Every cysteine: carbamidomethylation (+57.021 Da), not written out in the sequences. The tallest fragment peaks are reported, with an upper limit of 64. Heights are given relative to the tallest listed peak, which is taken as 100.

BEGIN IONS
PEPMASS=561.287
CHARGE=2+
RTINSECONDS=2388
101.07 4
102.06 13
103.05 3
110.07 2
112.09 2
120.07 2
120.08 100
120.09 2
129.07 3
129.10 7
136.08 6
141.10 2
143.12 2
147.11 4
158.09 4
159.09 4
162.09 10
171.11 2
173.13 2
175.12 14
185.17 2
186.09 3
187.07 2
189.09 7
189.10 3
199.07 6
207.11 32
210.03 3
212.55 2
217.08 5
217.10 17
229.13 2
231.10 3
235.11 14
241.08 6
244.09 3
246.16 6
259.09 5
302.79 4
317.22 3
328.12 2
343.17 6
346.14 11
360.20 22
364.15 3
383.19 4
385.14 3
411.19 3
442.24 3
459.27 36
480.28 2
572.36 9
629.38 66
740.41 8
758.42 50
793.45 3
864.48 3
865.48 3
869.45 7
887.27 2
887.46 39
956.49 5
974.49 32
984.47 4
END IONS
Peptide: FSEEGLVNAR
ID confidence: 99%
Mods: none
Molecular formula: C48H76N14O17
Intensity explained: 79%
Bond coverage: 9 of 9
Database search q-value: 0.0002
Observed mass: 1120.559 Da
Residues the ladder does not order: none
Annotated peaks: [(102.06, "imm(E)"), (112.09, "imm(R-NH3)"), (120.08, "imm(F)"), (143.12, "internal-GL-CO"), (158.09, "y1-NH3"), (171.11, "internal-GL"), (175.12, "y1"), (186.09, "internal-NA"), (187.07, "internal-EG"), (207.11, "a2"), (229.13, "y2-NH3"), (231.10, "internal-EE-CO"), (235.11, "b2"), (241.08, "internal-EE-H2O"), (246.16, "y2"), (259.09, "internal-EE"), (343.17, "y3-NH3"), (346.14, "b3-H2O"), (360.20, "y3"), (364.15, "b3"), (442.24, "y4-NH3"), (459.27, "y4"), (572.36, "y5"), (629.38, "y6"), (740.41, "y7-H2O"), (758.42, "y7"), (869.45, "y8-H2O"), (887.46, "y8"), (956.49, "y9-H2O"), (974.49, "y9")]

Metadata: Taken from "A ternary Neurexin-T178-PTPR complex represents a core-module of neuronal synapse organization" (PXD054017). Species listed for the study: Mus musculus and Rattus norvegicus. Proteolysis: trypsin. Precursor fragmentation: HCD.